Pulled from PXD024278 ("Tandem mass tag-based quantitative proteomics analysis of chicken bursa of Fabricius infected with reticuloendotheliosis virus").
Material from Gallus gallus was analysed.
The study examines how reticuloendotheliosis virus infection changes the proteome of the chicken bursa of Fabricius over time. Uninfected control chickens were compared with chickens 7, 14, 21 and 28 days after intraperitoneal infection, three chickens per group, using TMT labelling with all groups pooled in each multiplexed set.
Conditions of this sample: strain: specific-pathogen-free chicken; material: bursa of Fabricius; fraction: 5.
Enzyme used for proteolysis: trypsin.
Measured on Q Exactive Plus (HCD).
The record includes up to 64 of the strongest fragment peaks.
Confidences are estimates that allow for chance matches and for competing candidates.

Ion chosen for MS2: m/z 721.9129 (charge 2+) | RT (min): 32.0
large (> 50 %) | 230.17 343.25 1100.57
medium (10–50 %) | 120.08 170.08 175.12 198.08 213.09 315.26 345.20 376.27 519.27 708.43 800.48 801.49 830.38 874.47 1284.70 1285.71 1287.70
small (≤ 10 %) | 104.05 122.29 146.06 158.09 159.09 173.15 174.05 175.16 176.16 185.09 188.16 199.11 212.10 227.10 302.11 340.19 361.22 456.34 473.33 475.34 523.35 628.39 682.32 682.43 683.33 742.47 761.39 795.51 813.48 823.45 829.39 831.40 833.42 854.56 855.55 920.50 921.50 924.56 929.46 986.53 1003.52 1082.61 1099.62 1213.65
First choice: (tmt)-LPELLETGWR (confidence 0.99)
Modified residues: a TMT 6/10/11-plex tag on the N-terminus
Theoretical neutral mass: 1441.8132 Da
Precursor error: -1.4 ppm
Matched intensity: 45%
Protein: Immunoglobulin binding protein 1 (IGBP1, A0A8V0Z1T4)
Protein positions: 33-42
Organism: Gallus gallus
Stretches of unproven order: T7-W9
Fragment ions: 158.09: y1-NH3, 159.09: imm(W), 175.12: y1, 230.17: intact tag, 315.26: a1, 340.19: internal PEL, 343.25: b1, 519.27: y4, 682.43: b4, 761.39: y6, 795.51: b5, 874.47: y7, 924.56: b6, 1003.52: y8, 1100.57: y9